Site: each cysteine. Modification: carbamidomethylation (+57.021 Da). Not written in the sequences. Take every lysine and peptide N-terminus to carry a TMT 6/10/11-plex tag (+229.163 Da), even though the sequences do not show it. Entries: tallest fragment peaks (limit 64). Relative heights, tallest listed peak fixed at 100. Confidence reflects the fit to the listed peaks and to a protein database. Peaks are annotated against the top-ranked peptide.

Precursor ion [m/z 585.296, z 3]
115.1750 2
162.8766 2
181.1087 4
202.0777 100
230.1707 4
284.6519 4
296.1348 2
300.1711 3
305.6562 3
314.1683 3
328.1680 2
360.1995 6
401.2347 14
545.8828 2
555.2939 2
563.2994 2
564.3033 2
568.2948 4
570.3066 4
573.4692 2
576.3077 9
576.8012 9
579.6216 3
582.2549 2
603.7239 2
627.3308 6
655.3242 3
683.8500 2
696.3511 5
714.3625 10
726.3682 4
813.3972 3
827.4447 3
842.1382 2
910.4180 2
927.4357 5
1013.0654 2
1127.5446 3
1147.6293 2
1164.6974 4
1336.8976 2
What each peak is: {"y6": 568.2948, "y6^2": 284.6519, "y7 +S": 655.3242, "y7^2": 328.1680, "y8 +A": 726.3682, "y9 +S": 813.3972, "y10 +N": 927.4357, "y12 +SL": 1127.5446, "b2 +GN": 401.2347, "b4 +PE": 627.3308, "b5 +S": 714.3625, "b6 +L": 827.4447, "y10-17": 910.4180, "b5-18": 696.3511, "prec-17^3": 579.6216, "int. ASH": 296.1348, "whole tag": 230.1707}
Top hit: GNPESLNSASHGAGRA
Match confidence: secure, 99%
Modifications: only the fixed ones
Elemental formula: C68[13C]4H117N24[15N]O26
Calculated monoisotopic mass: 1752.8706 Da
Share of listed intensity explained: 31%
Bonds covered: 8 of 15
Measured neutral mass: 1752.866 Da
Specificity: one end was not made by the enzyme

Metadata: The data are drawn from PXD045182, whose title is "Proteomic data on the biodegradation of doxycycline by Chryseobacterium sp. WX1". organism=Chryseobacterium sp. P567. Recorded for this sample: strain: WX1; material: cells; time: 24 h; medium: doxycycline degradation medium. Enzyme used for proteolysis: trypsin. The peptide ions were fragmented by HCD; the mass spectrometer was Orbitrap Exploris 480.